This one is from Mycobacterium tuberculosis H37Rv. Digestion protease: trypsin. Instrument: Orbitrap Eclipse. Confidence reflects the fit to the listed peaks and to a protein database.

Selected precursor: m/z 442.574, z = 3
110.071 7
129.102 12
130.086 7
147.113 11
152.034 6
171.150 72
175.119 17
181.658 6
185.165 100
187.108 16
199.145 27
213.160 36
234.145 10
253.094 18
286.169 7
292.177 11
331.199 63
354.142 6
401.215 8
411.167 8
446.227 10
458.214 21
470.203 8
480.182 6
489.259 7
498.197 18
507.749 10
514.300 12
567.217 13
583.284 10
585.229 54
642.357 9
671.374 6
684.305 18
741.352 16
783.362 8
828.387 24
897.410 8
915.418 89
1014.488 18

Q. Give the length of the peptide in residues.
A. 13 amino acid residues.

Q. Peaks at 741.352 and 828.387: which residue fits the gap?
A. Peak-to-peak difference 87.035; matches serine (S), residue mass 87.032.

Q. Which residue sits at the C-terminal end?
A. It is lysine (K).

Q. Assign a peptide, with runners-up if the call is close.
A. IVVVSSGTHDPSK
Reliability: confident

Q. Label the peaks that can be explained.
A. y1 at 147.113; y2 at 234.145; y3 at 331.199; y4 at 446.227; y5 at 583.284; y7 at 741.352; y8 at 828.387; y9 at 915.418; y9 2+ at 458.214; y10 at 1014.488; y10 2+ at 507.749; b2 at 213.160; y1-H2O at 129.102; y1-NH3 at 130.086; y9-H2O at 897.410; b10-H2O 2+ at 489.259; a2 at 185.165; internal VV-CO at 171.150; internal VS at 187.108; internal VV at 199.145; internal HD at 253.094; internal THD at 354.142; internal GTHD at 411.167; imm H at 110.071

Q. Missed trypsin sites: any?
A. The peptide contains none.

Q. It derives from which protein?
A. Probable dehydrogenase/reductase (Rv0303, O07230), residues 133 to 145.